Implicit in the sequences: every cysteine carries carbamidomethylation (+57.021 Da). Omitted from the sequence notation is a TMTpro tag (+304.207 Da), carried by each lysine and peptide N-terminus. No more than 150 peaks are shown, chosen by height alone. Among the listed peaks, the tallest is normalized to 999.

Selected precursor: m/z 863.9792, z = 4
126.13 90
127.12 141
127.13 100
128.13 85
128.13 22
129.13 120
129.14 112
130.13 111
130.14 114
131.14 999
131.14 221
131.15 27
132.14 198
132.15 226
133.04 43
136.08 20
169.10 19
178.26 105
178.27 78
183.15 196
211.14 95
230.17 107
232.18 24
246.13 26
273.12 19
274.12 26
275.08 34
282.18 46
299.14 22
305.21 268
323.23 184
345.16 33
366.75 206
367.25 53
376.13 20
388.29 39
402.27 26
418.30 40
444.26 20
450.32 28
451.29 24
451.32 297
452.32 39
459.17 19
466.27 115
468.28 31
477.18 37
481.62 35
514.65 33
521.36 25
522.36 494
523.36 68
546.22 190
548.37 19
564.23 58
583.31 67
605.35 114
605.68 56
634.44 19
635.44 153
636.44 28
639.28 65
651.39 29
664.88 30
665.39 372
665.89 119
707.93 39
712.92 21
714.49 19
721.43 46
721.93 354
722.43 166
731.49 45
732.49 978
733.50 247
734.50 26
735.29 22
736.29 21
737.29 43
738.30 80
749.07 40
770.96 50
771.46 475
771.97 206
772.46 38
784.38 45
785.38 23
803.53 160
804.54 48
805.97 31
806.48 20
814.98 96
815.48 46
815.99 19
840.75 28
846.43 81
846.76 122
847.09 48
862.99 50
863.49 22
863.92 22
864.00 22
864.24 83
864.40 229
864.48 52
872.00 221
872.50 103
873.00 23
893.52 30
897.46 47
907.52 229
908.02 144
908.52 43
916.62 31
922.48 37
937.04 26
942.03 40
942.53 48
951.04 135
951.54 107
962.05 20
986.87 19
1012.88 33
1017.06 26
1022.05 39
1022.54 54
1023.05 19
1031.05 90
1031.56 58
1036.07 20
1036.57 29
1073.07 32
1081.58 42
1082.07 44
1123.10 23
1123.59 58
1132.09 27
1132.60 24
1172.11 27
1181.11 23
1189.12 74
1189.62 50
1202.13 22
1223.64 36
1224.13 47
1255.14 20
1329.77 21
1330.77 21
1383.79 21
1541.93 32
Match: YDNSLKIVSNASCTTNCLAPLAK
Confidence: 0.99
Modifications: only the fixed ones | Bond coverage: 21 of 22 | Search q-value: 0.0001 | Neutral mass: 3451.888 Da | Order taken from the database: N3-S4
Matched peaks: tag reporter 126.13, tag reporter 127.12, tag reporter 127.13, tag reporter 128.13, tag reporter 128.13, tag reporter 129.13, tag reporter 129.14, tag reporter 130.13, tag reporter 130.14, tag reporter 131.14, tag reporter 131.14, tag reporter 131.15, tag reporter 132.14, tag reporter 132.15, imm. C(cam) 133.04, imm. Y 136.08, int(AP) 169.10, int(PL-CO) 183.15, int(PL) 211.14, int(CL-CO) 246.13, int(SNA) 273.12, int(CL) 274.12, int(NC) 275.08, int(LAP) 282.18, tag ion 305.21, int(CLA) 345.16, y4(2+) 366.75, y4(2+) M+1 367.25, int(TNC) 376.13, y5(2+) 402.27, y1 451.32, y1 M+1 452.32, b1 468.28, int(CTTN) 477.18, y2 522.36, y2 M+1 523.36, b2 583.31, y3 635.44, y3 M+1 636.44, b6(2+) 665.39, b6(2+) M+1 665.89, b7-H2O(2+) 712.92, y4-H2O 714.49, b7(2+) 721.93, b7(2+) M+1 722.43, y4 732.49, y4 M+1 733.50, y4 M+2 734.50, b8(2+) 771.46, b8(2+) M+1 771.97, b8(2+) M+2 772.46, b4 784.38, b4 M+1 785.38, y5 803.53, y5 M+1 804.54, b9-H2O(2+) 805.97, b9-H2O(2+) M+1 806.48, b9(2+) 814.98, b9(2+) M+1 815.48, b10(2+) 872.00, b10(2+) M+1 872.50, b10(2+) M+2 873.00, b5 897.46, b11(2+) 907.52, b11(2+) M+1 908.02, b11(2+) M+2 908.52, y6 916.62, b12-H2O(2+) 942.03, b12-H2O(2+) M+1 942.53, b12(2+) 951.04, b12(2+) M+1 951.54, b13-H2O(2+) 1022.05, b13-NH3(2+) 1022.54, b13-NH3(2+) M+1 1023.05, b13(2+) 1031.05, b13(2+) M+1 1031.56, b14-NH3(2+) 1073.07, b14(2+) 1081.58, b14(2+) M+1 1082.07, b15-H2O(2+) 1123.10, b15-NH3(2+) 1123.59, b15(2+) 1132.09, b15(2+) M+1 1132.60, b16(2+) 1189.12, b16(2+) M+1 1189.62, b6 1329.77, b6 M+1 1330.77, b8 1541.93

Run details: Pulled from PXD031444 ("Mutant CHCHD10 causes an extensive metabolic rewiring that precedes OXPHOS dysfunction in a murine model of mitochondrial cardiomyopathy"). The origin of the sample is Mus musculus. Experimental condition: material: heart. Proteolytic enzyme: trypsin. How were the spectra acquired? On Orbitrap Fusion Lumos, using HCD.